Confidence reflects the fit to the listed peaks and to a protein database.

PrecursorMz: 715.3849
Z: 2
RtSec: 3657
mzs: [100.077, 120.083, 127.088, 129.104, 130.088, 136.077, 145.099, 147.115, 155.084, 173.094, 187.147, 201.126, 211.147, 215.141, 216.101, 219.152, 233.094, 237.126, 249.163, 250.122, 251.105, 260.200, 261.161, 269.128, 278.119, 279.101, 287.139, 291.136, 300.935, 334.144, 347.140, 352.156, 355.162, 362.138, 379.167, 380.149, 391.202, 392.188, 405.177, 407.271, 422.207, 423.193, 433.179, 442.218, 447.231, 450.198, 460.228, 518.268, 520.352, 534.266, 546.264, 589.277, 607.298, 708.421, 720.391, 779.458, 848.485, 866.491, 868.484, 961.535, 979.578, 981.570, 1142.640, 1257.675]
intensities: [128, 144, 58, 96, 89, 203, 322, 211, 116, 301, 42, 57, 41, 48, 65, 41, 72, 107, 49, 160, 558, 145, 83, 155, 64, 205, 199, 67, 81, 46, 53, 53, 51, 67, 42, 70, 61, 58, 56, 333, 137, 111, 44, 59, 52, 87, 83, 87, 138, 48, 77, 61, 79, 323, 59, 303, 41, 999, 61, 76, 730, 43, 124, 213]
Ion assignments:
immonium F 120.083
y1-H2O 129.104
y1-NH3 130.088
immonium Y 136.077
a2 145.099
y1 147.115
b2-H2O 155.084
b2 173.094
int. LS 201.126
int. TN 216.101
int. NY-CO 250.122
y2 260.200
int. IF 261.161
b3-H2O 269.128
int. NY 278.119
b3 287.139
int. SAGM 347.140
int. TNY 379.167
int. NYL 391.202
y3 407.271
b4-NH3 433.179
y4 520.352
b5-NH3 546.264
y6 708.421
y7 779.458
y8-H2O 848.485
y8 866.491
y9 979.578
y10 1142.640
Peptide: ATNYLSAGMIFLK picked at isotope +1
Estimated confidence: high
Molecular formula: C66H105N15O18S
Monoisotopic mass: 1427.7483 Da
Explained intensity: 64%
Bonds covered: 10 of 12
Precursor neutral mass: 1428.755 Da (M+1 peak)
Residues whose order the peaks leave open: A1-T2, G8-M9

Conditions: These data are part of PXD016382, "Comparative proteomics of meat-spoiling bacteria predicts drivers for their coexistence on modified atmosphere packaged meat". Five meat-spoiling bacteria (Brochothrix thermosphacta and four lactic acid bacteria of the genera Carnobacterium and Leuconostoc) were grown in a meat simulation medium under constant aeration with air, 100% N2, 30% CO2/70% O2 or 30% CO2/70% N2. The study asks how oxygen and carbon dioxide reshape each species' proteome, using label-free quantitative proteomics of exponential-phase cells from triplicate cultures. Digestion was done with trypsin. Spectra were recorded on Q Exactive HF-X using HCD fragmentation.